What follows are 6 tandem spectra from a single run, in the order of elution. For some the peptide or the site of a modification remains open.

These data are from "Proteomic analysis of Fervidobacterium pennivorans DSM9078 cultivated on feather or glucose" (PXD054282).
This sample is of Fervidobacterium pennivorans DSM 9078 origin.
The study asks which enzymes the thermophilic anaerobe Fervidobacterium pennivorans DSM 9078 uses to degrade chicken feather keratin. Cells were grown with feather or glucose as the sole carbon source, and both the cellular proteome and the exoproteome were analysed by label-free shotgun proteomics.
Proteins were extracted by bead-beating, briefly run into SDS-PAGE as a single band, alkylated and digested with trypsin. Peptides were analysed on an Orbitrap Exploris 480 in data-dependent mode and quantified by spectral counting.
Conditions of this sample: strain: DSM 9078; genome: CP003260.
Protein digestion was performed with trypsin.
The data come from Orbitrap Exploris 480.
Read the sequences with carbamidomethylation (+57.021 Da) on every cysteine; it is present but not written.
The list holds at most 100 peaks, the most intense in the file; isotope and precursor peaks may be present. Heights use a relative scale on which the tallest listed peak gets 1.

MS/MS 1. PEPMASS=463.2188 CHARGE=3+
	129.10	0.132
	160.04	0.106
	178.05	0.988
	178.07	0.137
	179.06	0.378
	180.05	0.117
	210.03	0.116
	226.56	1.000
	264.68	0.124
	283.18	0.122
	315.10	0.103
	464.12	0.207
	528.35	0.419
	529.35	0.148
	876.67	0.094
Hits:
1. MYM(ox)EM(ox)AAPGKVK | 25%
2. M(ox)YMEM(ox)AAPGKVK | 20%
3. M(ox)YM(ox)EMAAPGKVK | 15%
These differ only in where the modification sits.
Peak annotations under the best match:
- y5, 528.35
- y5 13C, 529.35
- y1-18, 129.10
- y5^2, 264.68

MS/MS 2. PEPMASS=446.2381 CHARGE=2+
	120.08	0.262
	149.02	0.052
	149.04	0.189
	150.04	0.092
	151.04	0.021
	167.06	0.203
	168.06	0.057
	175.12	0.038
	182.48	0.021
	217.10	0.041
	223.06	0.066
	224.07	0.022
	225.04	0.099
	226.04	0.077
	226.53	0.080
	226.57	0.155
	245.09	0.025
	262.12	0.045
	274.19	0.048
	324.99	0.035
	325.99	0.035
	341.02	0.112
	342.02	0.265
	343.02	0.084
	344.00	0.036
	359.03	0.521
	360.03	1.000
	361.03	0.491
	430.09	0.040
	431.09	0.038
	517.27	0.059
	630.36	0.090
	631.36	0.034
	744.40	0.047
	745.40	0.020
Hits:
1. FNLNEVR | 90%
Peak annotations:
- Imm-F, 120.08
- y5, 630.36
- y4, 517.27
- y2, 274.19
- y6, 744.40
- b2, 262.12
- y1, 175.12
- y5 13C, 631.36
- b2-17, 245.09

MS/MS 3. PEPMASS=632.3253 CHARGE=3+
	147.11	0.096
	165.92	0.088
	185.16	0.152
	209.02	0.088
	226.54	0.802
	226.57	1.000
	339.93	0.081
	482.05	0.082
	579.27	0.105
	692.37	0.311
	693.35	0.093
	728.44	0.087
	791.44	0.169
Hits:
1. IVSM(ox)SLGGSGAQVLM(ox)DAVK | 60%
Peak annotations:
- y6, 692.37
- y7, 791.44
- a2, 185.16
- y5, 579.27
- y1, 147.11

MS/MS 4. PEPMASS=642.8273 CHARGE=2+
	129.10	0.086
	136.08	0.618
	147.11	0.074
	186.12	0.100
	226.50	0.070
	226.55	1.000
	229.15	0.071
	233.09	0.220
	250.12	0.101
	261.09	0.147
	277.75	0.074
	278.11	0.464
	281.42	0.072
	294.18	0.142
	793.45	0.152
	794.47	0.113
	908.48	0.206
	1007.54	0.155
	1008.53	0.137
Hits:
1. YNVDSAVLEFK | 99%
Peak annotations:
- Imm-Y, 136.08
- b2, 278.11
- y9, 1007.54
- y7, 793.45
- b2-17, 261.09
- y2, 294.18
- y9 13C, 1008.53
- a2, 250.12
- y1-18, 129.10
- y1, 147.11

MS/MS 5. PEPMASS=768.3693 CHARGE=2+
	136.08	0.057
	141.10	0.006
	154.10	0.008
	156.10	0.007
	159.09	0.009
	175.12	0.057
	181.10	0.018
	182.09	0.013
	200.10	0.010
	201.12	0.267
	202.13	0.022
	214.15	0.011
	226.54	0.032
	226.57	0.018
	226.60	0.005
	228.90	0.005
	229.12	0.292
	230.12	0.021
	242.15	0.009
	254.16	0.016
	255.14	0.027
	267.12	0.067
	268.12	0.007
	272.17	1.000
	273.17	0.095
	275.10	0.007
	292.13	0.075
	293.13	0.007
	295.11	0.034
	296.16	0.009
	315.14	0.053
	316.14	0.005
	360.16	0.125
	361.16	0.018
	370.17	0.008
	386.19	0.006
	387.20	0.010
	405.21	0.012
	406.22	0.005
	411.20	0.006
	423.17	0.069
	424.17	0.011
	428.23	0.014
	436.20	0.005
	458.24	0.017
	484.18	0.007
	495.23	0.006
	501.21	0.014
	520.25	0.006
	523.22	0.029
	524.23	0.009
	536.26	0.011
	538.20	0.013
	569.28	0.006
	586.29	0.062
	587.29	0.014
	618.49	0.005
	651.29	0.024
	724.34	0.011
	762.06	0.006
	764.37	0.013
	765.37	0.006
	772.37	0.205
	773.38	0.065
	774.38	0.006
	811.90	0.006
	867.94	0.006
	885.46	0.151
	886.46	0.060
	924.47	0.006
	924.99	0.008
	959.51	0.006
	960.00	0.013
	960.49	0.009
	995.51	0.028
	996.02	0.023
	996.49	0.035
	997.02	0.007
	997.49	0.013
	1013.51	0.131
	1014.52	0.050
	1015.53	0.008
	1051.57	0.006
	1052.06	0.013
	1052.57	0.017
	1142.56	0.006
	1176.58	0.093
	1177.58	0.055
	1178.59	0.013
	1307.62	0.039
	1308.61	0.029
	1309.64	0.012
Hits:
1. DIMYQIWQADPR | 99%
Peak annotations:
- y2, 272.17
- b2, 229.12
- a2, 201.12
- y6, 772.37
- y7, 885.46
- y8, 1013.51
- b3, 360.16
- y2 13C, 273.17
- y9, 1176.58
- internal YQ, 292.13
- internal MYQ, 423.17
- internal MY-28, 267.12
- y6 13C, 773.38
- y5, 586.29
- y7 13C, 886.46
- Imm-Y, 136.08
- y1, 175.12
- y9 13C, 1177.58
- y8 13C, 1014.52
- y10, 1307.62
- y8-17, 996.49
- internal MY, 295.11
- b4, 523.22
- y8-18, 995.51
- y2-17, 255.14
- b5, 651.29
- a2 13C, 202.13
- b2 13C, 230.12
- b3 13C, 361.16
- y4, 458.24
- y2-18, 254.16
- internal WQAD, 501.21
- y5 13C, 587.29
- internal QIW, 428.23
- b6, 764.37
- y8-17 13C, 997.49
- y9 13C2, 1178.59
- internal MYQ 13C, 424.17
- internal QI-28, 214.15
- internal IMYQ, 536.26
- internal QA, 200.10
- y3, 387.20
- internal QI, 242.15
- Imm-W, 159.09
- b4 13C, 524.23
- y3-17, 370.17
- internal MY-28 13C, 268.12
- internal YQ 13C, 293.13
- a4, 495.23
- y6 13C2, 774.38
- b6 13C, 765.37

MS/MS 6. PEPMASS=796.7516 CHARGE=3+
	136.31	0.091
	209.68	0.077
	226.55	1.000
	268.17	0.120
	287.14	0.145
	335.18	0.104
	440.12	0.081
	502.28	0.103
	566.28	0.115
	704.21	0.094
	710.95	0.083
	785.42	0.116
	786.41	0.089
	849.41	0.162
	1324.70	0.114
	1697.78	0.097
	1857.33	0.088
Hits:
1. TANITVTVVTPGLANSPWPM(ox)FR | 60%
Peak annotations:
- y6, 849.41
- b3, 287.14
- y4, 566.28
- y4-64, 502.28